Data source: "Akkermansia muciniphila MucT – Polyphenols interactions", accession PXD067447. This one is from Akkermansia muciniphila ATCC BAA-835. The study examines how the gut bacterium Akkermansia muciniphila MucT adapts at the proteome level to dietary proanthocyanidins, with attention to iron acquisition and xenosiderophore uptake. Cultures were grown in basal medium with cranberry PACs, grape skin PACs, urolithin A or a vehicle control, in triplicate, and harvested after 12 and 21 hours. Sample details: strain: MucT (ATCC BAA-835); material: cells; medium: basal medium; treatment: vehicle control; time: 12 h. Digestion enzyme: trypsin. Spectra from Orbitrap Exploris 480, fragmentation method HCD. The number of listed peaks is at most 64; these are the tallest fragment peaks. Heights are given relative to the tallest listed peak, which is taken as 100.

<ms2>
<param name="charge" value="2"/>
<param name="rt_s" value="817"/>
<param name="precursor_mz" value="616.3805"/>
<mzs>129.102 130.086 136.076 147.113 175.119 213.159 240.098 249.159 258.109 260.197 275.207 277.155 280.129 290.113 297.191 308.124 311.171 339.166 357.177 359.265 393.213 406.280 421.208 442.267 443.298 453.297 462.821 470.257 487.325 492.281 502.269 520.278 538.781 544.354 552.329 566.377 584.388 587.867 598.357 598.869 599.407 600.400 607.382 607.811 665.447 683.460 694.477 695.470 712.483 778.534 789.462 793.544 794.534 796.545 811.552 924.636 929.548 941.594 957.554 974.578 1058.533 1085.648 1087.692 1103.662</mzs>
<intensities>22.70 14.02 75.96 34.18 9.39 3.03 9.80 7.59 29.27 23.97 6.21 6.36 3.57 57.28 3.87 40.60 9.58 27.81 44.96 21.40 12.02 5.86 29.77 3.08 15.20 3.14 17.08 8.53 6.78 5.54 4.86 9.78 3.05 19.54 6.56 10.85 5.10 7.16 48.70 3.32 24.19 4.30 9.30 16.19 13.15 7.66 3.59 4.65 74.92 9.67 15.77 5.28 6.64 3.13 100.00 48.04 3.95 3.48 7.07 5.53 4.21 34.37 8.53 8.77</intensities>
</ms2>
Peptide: GSYLVIRPAKK, confident
PTMs: none
Molecular formula: C57H98N16O14
Calculated monoisotopic mass: 1230.7448 Da
Explained intensity: 63%
Bonds covered: 8 of 10
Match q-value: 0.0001
Organism: Akkermansia muciniphila
Neutral mass: 1230.746 Da
What each peak is: 147.113 is y1 | 275.207 is y2 | 443.298 is y4 | 712.483 is y6 | 811.552 is y7 | 406.280 is y7^2+ | 924.636 is y8 | 462.821 is y8^2+ | 1087.692 is y9 | 544.354 is y9^2+ | 587.867 is y10^2+ | 308.124 is b3 | 421.208 is b4 | 520.278 is b5 | 789.462 is b7 | 957.554 is b9 | 1085.648 is b10 | 129.102 is y1-18 | 130.086 is y1-17 | 290.113 is b3-18 | 502.269 is b5-18 | 280.129 is a3 | 393.213 is a4 | 492.281 is a5 | 213.159 is LV internal | 249.159 is YL-28 internal | 277.155 is YL internal | 297.191 is PAK internal | 453.297 is RPAK internal | 136.076 is Imm-Y